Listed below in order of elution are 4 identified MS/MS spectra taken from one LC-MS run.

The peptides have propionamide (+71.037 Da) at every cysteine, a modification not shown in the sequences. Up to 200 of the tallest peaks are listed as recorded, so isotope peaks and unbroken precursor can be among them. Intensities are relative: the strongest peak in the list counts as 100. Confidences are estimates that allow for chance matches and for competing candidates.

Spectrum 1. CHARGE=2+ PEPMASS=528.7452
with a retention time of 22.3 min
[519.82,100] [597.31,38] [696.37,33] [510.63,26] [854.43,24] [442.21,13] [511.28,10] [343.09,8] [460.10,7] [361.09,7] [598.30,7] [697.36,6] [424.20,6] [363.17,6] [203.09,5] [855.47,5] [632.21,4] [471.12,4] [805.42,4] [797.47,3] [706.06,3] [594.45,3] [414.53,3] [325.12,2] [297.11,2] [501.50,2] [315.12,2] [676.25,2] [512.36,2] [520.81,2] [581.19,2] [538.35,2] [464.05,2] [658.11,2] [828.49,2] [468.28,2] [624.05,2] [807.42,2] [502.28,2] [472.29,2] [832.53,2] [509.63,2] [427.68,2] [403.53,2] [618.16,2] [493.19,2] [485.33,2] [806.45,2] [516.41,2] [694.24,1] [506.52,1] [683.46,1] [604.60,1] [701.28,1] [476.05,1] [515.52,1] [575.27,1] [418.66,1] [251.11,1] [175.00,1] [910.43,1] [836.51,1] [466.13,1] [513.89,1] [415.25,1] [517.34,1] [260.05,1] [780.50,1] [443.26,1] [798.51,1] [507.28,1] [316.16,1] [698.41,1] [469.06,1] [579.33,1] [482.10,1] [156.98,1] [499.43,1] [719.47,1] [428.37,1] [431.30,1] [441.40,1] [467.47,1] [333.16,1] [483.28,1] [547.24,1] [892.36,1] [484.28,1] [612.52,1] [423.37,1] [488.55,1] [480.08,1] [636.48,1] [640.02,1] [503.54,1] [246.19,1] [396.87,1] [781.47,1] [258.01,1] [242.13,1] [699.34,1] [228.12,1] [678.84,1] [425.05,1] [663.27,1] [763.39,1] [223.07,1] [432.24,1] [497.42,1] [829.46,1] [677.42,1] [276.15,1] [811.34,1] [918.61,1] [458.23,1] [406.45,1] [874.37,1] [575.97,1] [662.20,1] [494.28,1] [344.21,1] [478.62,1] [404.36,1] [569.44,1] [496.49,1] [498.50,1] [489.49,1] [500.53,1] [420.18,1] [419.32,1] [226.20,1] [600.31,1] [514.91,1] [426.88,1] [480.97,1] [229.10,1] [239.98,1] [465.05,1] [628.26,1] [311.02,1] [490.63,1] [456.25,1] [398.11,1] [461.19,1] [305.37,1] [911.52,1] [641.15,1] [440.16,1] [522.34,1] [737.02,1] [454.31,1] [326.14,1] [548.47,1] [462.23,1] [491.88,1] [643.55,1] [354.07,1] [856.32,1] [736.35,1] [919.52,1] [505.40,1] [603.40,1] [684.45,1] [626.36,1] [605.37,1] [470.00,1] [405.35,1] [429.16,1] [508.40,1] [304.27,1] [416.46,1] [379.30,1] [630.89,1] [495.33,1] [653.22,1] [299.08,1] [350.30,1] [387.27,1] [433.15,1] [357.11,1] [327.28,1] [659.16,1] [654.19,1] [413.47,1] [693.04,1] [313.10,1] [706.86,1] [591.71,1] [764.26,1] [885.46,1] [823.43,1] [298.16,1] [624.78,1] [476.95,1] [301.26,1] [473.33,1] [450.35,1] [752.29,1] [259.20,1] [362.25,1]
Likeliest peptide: SDGTVSFSEK [99%]
Calculated mass: 1055.4771 Da
Bonds covered: 5 of 9
Observed mass: 1055.476 Da
Peaks accounted for:
* 203.09 = b2
* 343.09 = b4-H2O
* 361.09 = b4
* 362.25 = b4 13C
* 363.17 = y3
* 442.21 = b5-H2O
* 443.26 = b5-H2O 13C
* 460.10 = b5
* 461.19 = b5 13C
* 519.82 = precursor-H2O(2+)
* 597.31 = y5
* 598.30 = y5 13C
* 676.25 = b7-H2O
* 677.42 = b7-H2O 13C
* 696.37 = y6
* 697.36 = y6 13C
* 797.47 = y7
* 798.51 = y7 13C
* 854.43 = y8
* 855.47 = y8 13C

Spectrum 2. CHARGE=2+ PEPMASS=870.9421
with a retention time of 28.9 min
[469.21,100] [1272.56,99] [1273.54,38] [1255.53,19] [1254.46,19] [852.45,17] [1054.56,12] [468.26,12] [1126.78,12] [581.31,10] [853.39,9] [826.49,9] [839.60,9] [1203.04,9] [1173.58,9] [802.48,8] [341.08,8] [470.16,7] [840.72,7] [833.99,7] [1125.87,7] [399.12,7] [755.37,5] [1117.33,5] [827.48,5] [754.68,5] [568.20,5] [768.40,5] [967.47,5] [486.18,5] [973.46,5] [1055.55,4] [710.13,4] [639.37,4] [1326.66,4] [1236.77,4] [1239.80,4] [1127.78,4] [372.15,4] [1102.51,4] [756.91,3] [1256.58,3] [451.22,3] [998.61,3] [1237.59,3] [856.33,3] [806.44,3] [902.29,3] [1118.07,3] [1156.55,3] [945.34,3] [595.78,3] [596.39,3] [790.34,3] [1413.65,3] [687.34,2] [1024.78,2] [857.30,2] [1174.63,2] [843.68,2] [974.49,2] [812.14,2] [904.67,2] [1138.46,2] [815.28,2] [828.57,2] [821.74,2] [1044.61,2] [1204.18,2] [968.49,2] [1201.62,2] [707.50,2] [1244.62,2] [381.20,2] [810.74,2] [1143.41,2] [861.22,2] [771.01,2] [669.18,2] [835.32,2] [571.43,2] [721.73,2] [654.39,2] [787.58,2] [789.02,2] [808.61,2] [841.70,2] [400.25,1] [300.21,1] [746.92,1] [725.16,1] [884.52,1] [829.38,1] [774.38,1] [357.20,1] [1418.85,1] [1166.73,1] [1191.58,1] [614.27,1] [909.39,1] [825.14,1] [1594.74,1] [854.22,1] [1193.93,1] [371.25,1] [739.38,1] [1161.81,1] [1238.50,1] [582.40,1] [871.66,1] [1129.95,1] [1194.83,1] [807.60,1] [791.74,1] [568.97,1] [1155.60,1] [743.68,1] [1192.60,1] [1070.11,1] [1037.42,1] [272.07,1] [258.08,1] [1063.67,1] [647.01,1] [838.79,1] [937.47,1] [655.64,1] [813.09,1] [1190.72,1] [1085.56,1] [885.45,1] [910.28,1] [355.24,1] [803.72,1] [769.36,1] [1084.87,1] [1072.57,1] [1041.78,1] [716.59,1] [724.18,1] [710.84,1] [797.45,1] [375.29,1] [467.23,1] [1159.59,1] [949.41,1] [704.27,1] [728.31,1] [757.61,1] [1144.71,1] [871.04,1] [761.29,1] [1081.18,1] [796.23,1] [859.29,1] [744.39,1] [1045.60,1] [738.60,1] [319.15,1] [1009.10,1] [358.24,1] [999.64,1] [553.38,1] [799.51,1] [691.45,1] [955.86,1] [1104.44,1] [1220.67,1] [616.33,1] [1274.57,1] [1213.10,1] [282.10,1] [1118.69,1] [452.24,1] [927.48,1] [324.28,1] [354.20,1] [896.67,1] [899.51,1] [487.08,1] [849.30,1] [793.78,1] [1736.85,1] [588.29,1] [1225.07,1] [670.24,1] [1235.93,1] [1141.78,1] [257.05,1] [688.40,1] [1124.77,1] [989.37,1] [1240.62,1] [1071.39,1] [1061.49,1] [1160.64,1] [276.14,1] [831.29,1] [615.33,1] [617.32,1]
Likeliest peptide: IDVSSNASQAEAVPPQK [99%]
Calculated mass: 1739.8690 Da
Bonds covered: 12 of 16
Observed mass: 1739.870 Da
Peaks accounted for:
* 372.15 = y3
* 451.22 = y4-H2O
* 452.24 = y4-H2O 13C
* 469.21 = y4
* 470.16 = y4 13C
* 568.20 = y5
* 639.37 = y6
* 687.34 = b7
* 688.40 = b7 13C
* 756.91 = y15(2+)
* 768.40 = y7
* 769.36 = y7 13C
* 839.60 = y8
* 902.29 = b9
* 967.47 = y9
* 968.49 = y9 13C
* 973.46 = b10
* 974.49 = b10 13C
* 1054.56 = y10
* 1055.55 = y10 13C
* 1102.51 = b11
* 1156.55 = b12-NH3
* 1173.58 = b12
* 1174.63 = b12 13C
* 1239.80 = y12
* 1240.62 = y12 13C
* 1254.46 = b13-H2O
* 1255.53 = b13-NH3
* 1256.58 = b13-NH3 13C
* 1272.56 = b13
* 1273.54 = b13 13C
* 1326.66 = y13
* 1413.65 = y14

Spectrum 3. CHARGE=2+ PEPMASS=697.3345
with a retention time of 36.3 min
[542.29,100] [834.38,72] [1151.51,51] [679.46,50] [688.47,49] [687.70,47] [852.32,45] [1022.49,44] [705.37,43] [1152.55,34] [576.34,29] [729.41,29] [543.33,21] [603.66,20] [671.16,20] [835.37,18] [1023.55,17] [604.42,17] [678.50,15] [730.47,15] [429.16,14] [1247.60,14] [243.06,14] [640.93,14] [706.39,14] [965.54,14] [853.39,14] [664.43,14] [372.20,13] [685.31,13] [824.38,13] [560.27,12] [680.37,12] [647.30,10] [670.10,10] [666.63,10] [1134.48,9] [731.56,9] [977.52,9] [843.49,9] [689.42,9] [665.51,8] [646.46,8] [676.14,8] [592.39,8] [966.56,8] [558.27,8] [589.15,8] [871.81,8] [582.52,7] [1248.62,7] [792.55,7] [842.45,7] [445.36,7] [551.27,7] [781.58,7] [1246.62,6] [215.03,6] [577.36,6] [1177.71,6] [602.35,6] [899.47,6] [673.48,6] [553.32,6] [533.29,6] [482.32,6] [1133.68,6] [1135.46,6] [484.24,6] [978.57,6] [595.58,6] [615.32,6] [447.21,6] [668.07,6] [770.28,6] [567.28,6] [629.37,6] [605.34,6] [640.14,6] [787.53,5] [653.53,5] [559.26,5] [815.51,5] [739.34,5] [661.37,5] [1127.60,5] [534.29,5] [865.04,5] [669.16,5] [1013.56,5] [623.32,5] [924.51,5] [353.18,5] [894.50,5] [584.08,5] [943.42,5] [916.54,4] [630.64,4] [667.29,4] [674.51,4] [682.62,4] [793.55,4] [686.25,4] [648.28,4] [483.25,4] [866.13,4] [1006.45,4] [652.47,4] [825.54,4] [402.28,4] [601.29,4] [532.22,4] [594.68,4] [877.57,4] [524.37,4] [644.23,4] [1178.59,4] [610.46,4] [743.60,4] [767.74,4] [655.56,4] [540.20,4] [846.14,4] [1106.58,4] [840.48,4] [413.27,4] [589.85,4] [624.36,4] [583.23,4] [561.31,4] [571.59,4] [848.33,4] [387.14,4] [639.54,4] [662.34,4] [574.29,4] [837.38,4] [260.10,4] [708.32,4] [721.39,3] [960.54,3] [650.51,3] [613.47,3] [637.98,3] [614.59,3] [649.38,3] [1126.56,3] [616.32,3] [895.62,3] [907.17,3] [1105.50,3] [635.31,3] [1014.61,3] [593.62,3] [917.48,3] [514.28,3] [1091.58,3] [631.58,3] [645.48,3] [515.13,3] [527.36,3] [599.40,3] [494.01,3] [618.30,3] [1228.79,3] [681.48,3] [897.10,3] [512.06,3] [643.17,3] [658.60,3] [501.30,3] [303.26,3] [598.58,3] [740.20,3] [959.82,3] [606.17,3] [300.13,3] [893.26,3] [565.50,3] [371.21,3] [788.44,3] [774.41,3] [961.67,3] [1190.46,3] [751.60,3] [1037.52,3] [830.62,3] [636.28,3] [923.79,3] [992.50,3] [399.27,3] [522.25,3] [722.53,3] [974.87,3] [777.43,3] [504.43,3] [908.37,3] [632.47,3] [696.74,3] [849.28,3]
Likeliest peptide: IEEGMEYPGQIK [99%]
Calculated mass: 1392.6595 Da
Bonds covered: 10 of 11
Observed mass: 1392.654 Da
Peaks accounted for:
* 243.06 = b2
* 260.10 = y2
* 372.20 = b3
* 429.16 = b4
* 532.22 = a5
* 542.29 = y5
* 543.33 = y5 13C
* 560.27 = b5
* 561.31 = b5 13C
* 576.34 = y10(2+)
* 640.93 = y11(2+)
* 671.16 = b6-H2O
* 688.47 = precursor-H2O(2+)
* 705.37 = y6
* 706.39 = y6 13C
* 834.38 = y7
* 835.37 = y7 13C
* 852.32 = b7
* 853.39 = b7 13C
* 965.54 = y8
* 966.56 = y8 13C
* 1006.45 = b9
* 1022.49 = y9
* 1023.55 = y9 13C
* 1134.48 = b10
* 1135.46 = b10 13C
* 1151.51 = y10
* 1152.55 = y10 13C
* 1247.60 = b11
* 1248.62 = b11 13C

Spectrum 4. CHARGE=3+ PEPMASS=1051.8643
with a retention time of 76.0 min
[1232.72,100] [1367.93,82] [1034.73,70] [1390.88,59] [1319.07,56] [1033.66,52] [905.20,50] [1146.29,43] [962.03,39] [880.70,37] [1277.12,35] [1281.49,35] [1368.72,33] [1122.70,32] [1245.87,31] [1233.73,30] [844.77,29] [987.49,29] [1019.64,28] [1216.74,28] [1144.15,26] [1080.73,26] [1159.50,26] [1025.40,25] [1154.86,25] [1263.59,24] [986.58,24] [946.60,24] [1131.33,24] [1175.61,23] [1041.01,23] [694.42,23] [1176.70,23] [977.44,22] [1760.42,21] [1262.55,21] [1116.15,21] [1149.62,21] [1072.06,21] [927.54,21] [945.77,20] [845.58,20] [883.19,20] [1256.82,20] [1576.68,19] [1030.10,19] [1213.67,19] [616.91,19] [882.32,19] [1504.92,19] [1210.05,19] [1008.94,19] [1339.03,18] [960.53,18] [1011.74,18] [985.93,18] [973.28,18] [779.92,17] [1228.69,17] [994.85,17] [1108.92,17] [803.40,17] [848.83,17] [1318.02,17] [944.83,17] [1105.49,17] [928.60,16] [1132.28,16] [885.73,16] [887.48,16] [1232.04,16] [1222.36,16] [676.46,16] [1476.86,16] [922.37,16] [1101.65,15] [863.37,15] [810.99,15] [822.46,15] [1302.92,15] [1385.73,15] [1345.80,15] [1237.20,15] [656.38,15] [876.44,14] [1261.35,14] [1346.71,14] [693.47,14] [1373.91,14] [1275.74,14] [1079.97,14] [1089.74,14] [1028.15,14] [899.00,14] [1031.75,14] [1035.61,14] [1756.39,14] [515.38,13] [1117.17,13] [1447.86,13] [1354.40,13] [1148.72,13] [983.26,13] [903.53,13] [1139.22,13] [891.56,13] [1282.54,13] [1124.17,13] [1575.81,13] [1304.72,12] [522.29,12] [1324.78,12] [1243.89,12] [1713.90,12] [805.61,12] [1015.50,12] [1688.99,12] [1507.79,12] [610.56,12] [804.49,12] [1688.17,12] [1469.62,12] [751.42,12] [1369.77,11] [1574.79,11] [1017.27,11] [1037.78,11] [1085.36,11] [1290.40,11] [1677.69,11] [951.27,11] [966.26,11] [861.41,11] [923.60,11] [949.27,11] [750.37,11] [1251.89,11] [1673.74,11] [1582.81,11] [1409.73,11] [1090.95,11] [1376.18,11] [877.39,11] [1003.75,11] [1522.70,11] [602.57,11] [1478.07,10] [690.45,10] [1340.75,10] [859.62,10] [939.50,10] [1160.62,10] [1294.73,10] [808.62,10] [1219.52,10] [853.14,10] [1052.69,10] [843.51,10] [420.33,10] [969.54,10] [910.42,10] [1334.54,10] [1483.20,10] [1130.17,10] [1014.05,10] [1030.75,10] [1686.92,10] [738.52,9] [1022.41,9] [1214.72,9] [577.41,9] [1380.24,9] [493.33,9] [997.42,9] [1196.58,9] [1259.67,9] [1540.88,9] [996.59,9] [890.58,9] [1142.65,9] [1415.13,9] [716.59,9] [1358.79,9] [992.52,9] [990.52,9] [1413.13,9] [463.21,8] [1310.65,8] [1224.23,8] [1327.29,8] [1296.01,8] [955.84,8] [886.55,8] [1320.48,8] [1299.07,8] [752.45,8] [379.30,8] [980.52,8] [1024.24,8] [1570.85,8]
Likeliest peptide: YGLESPESSVVNLTVLAMNTASSVNAVSWK [90%]
Calculated mass: 3152.5700 Da
Bonds covered: 13 of 29
Observed mass: 3152.571 Da
Peaks accounted for:
* 420.33 = y3
* 463.21 = b4
* 803.40 = y7
* 863.37 = b8
* 880.70 = b17(2+)
* 977.44 = y9
* 1003.75 = y19(2+)
* 1146.29 = y22(2+)
* 1149.62 = y11
* 1262.55 = b12
* 1263.59 = y12
* 1302.92 = y25(2+)
* 1367.93 = b27(2+)
* 1476.86 = b14
* 1575.81 = b15

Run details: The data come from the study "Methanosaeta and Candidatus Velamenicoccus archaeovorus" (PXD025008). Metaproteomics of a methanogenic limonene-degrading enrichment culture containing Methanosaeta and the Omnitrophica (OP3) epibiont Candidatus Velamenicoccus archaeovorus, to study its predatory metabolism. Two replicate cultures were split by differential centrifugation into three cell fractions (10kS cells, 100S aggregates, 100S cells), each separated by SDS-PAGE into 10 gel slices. Conditions of this sample: run type: fraction series; organism: Methanosaeta and Candidatus Velamenicoccus archaeovorus (enrichment culture); material: cells; medium: methanogenic medium with limonene as carbon source; extract: 10 000 S pellet (10kS cells); fraction: gel slice 02. Peptides were generated by digestion with trypsin. Instrument = LTQ Orbitrap Velos; fragmentation = CID. MS2 resolution: low (0.5 m/z tolerance).